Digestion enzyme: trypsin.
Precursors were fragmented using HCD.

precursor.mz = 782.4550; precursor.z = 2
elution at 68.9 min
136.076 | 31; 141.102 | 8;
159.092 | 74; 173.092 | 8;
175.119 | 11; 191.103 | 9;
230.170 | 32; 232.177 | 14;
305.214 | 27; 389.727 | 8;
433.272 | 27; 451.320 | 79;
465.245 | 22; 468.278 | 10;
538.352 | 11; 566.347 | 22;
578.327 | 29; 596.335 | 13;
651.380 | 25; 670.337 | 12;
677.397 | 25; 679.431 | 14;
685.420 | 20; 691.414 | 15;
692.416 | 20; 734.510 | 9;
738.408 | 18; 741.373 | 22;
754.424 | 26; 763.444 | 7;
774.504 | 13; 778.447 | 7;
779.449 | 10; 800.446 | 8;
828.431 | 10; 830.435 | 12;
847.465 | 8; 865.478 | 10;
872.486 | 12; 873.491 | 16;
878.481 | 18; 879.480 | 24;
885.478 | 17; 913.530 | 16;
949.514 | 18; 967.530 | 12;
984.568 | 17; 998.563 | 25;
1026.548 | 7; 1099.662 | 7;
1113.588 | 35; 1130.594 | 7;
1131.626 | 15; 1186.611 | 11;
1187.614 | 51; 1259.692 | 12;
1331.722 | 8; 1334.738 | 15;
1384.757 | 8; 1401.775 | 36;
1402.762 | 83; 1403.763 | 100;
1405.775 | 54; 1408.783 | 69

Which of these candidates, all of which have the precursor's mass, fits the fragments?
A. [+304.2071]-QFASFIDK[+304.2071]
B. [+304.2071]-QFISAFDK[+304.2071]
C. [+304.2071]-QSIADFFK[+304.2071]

A: [+304.2071]-QFASFIDK[+304.2071].

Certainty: almost certain, 99%
Fragment assignments:
tag ion: 305.21
b1: 433.27
y1: 451.32
y2: 566.35
b3: 651.38
y3: 679.43
b4: 738.41
b5: 885.48
y5: 913.53
y6: 984.57
b6: 998.56
b7: 1113.59
y7: 1131.63